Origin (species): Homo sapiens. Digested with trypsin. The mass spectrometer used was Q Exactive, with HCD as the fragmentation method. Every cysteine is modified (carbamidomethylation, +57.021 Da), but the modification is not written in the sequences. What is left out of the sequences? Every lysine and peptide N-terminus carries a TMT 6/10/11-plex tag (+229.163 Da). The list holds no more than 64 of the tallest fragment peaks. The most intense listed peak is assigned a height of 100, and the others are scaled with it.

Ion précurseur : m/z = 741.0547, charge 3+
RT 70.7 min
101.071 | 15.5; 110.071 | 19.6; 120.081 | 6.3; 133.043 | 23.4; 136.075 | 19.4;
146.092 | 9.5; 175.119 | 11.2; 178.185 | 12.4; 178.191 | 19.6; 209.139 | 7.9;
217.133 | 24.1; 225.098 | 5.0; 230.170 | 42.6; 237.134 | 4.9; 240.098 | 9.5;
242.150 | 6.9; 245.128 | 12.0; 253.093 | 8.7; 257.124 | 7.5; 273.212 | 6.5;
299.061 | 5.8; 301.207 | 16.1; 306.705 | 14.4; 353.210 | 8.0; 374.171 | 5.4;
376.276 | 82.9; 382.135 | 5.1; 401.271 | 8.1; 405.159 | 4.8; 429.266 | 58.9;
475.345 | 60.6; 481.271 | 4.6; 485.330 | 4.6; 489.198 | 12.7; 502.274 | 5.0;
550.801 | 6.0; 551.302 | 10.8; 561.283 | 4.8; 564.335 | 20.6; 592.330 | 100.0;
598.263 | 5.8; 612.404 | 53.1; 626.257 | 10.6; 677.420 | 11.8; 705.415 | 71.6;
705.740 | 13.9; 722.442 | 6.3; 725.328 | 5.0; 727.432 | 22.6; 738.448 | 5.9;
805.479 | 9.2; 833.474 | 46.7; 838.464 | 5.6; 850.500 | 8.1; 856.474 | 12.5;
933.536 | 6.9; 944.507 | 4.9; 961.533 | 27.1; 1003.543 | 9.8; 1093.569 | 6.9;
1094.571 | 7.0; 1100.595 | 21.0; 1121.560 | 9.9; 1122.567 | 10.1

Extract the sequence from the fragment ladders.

The precursor at m/z 741.0547 with charge 3+ has a neutral mass of 2220.142 Da.

y ions, from the C-terminus, starting at water plus a proton (19.018):
y1 376.276: +357.258 = K(+229.16)
y2 475.345: +99.069 = V
y3 612.404: +137.059 = H
y4 727.432: +115.028 = D
y5 856.474: +129.042 = E
y6 1003.543: +147.069 = F
y7 1100.595: +97.052 = P
MH+ minus the last y ion: 1120.55 = unidentified residues

Beginning at a proton (1.007), read the b ions from the N-terminus:
b1 301.207: +300.200 = A with the terminal +229.16
b2 429.266: +128.059 = Q
b3 592.330: +163.064 = Y
b4 705.415: +113.085 = L/I
b5 833.474: +128.059 = Q
b6 961.533: +128.059 = Q
b7 1121.560: +160.027 = C(+57.02)

matched_peptide = AQYLQQCPFEDHVK; calculated_mass = 2220.140 Da. Note that the steps do not separate L from I.

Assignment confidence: 99%
Ions assigned: 101.071 is immonium Q, 110.071 is immonium H, 120.081 is immonium F, 133.043 is immonium C(cam), 136.075 is immonium Y, 209.139 is int. HV-CO, 217.133 is int. PF-CO, 225.098 is int. DH-CO, 230.170 is cleaved tag, 237.134 is int. HV, 242.150 is int. LQ, 245.128 is int. PF, 253.093 is int. DH, 257.124 is int. QQ, 273.212 is a1, 301.207 is b1, 306.705 is y3++, 374.171 is int. PFE, 376.276 is y1, 382.135 is int. EDH, 401.271 is a2, 405.159 is int. CPF, 429.266 is b2, 475.345 is y2, 489.198 is int. PFED, 502.274 is y6++, 550.801 is y7++, 564.335 is a3, 592.330 is b3, 612.404 is y3, 626.257 is int. PFEDH, 677.420 is a4, 705.415 is b4, 725.328 is int. PFEDHV, 727.432 is y4, 805.479 is a5, 833.474 is b5, 838.464 is y5-H2O, 856.474 is y5, 933.536 is a6, 944.507 is b6-NH3, 961.533 is b6, 1003.543 is y6, 1093.569 is a7, 1094.571 is a7 iso1, 1100.595 is y7, 1121.560 is b7, 1122.567 is b7 iso1